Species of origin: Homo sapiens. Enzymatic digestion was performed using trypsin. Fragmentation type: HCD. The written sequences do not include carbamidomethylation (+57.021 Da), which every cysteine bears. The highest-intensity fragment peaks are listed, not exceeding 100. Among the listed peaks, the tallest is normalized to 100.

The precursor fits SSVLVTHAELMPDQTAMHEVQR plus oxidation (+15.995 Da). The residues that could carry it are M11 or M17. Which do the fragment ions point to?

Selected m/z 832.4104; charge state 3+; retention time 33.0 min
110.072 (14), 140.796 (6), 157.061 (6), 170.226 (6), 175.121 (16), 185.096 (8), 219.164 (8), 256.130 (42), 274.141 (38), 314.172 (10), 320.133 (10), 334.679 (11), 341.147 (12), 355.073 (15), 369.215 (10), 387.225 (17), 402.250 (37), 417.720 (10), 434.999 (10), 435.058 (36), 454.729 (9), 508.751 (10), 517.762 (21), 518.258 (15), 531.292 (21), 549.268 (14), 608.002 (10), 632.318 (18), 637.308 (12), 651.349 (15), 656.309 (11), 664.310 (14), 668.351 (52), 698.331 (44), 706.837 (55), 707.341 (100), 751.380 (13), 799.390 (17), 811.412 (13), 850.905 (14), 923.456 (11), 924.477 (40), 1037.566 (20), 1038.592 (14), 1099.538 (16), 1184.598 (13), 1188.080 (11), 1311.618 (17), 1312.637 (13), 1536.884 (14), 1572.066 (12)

M11 accounts for y6 at 799.390, y9 at 1099.538 and y11 at 1311.618, which M17 cannot do. The modification is on M11: SSVLVTHAELM(+15.99)PDQTAMHEVQR.

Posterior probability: 0.99
Identified fragments: y1 +R = 175.121; y3 +VQ = 402.250; y4 +E = 531.292; y5 +H = 668.351; y5(2+) = 334.679; y6 +M = 799.390; y9 +QTA = 1099.538; y11 +PD = 1311.618; y11(2+) = 656.309; y14(2+) +ELM(+15.99) = 850.905; b3 +SSV = 274.141; b4 +L = 387.225; b9 = 924.477; b10 +L = 1037.566; b11 +M(+15.99) = 1184.598; b2-H2O = 157.061; b3-H2O = 256.130; b4-H2O = 369.215; int AEL = 314.172; int PDQ = 341.147; imm H = 110.072